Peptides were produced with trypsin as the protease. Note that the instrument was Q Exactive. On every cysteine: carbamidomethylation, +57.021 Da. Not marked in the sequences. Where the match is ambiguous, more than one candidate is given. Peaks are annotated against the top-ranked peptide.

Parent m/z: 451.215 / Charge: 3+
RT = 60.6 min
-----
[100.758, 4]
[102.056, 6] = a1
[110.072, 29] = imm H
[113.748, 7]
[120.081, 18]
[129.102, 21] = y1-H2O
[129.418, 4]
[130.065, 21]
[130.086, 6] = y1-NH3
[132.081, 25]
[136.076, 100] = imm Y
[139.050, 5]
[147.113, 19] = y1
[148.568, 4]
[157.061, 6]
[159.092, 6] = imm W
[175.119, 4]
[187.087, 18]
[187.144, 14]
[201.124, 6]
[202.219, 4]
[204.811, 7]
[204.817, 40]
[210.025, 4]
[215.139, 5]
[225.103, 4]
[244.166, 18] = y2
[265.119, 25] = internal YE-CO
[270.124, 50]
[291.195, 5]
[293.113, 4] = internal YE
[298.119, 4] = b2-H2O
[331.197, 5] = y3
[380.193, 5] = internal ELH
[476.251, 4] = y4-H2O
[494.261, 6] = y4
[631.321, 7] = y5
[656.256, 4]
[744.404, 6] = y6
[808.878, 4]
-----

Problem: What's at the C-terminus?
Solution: K, that is, lysine.

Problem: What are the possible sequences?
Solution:
  EWYELHYSPK (almost certain)

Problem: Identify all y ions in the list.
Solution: y1, y2, y3, y4, y5 and y6.

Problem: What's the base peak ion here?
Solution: The peak at m/z 136.076 is assigned to imm Y, which represents the immonium ion of tyrosine.

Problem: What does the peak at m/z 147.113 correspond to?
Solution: The ion y1 accounts for m/z 147.113: the last residue (K), charge 1+.

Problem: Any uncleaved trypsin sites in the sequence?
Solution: Missed cleavages: none.